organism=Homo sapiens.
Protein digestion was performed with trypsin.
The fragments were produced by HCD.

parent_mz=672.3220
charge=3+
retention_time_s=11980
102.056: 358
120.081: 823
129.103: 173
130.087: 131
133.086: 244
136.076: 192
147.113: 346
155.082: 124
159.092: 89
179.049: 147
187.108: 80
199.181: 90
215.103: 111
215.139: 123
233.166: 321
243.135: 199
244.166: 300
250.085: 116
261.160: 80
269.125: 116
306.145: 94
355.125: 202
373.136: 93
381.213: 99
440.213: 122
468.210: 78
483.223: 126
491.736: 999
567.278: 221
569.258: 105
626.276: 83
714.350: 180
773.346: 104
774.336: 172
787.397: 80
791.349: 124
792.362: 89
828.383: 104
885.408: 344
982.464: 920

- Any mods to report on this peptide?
  No.

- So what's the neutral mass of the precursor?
  First m/z − 1.00728, then × 3: 2013.944 Da.

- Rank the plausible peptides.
  EENLTGFLEPGNFGESFK
Conf.: confident

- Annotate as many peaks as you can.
  102.056 a1 | 120.081 immonium F | 129.103 y1-H2O | 130.087 y1-NH3 | 147.113 y1 | 155.082 int. PG | 215.139 int. LT | 233.166 int. FL-CO | 243.135 int. LE | 261.160 int. FL | 269.125 int. PGN | 306.145 int. TGF | 355.125 b3-H2O | 373.136 b3 | 381.213 y3 | 468.210 b4-H2O | 483.223 y9-NH3++ | 491.736 y9++ | 567.278 y5 | 569.258 b5-H2O | 626.276 b6-H2O | 714.350 y6 | 773.346 b7-H2O | 774.336 b7-NH3 | 791.349 b7 | 828.383 y7 | 885.408 y8 | 982.464 y9

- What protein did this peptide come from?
  Retinoblastoma-like protein 2 (RBL2, Q08999), residues 315 to 332.